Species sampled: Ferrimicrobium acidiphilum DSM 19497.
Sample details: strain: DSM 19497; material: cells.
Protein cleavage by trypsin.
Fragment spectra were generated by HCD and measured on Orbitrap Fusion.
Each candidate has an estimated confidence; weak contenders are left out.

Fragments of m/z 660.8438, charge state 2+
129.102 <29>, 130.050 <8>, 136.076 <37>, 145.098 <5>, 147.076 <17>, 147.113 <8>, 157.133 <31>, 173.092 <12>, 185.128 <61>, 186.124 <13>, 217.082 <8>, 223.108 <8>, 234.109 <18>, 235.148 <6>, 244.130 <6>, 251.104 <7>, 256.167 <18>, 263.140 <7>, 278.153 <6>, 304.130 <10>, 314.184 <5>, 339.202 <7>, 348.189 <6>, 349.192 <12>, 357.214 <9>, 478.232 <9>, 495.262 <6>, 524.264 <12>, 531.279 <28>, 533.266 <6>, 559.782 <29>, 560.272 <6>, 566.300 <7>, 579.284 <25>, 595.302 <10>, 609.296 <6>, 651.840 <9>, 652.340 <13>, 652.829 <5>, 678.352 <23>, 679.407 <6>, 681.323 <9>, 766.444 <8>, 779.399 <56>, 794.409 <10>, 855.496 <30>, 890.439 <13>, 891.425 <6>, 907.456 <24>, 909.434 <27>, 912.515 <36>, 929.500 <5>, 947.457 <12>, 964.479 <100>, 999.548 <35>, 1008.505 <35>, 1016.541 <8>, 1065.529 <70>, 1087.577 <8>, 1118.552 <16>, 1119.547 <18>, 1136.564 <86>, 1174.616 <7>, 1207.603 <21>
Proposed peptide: LAATGQTVTEAMK
Estimated confidence: 99%
PTMs: none
Chemical formula: C55H97N15O20S
Calculated mass: 1319.6755 Da
Mass error: -1.9 ppm
Backbone bonds with an ion: 12 of 12
Neutral mass: 1319.673 Da
Peak annotations:
129.102  y1-H2O
145.098  int(AT-CO)
147.113  y1
157.133  a2
173.092  int(AT)
185.128  b2
244.130  int(AAT)
256.167  b3
278.153  y2
339.202  b4-H2O
349.192  y3
357.214  b4
478.232  y4
524.264  y10-H2O++
533.266  y10++
559.782  y11-H2O++
560.272  y11-NH3++
579.284  y5
595.302  y12-H2O++
651.840  precursor-H2O++
652.340  precursor-NH3++
678.352  y6
779.399  y7
890.439  y8-NH3
907.456  y8
947.457  y9-NH3
964.479  y9
1065.529  y10
1118.552  y11-H2O
1119.547  y11-NH3
1136.564  y11
1207.603  y12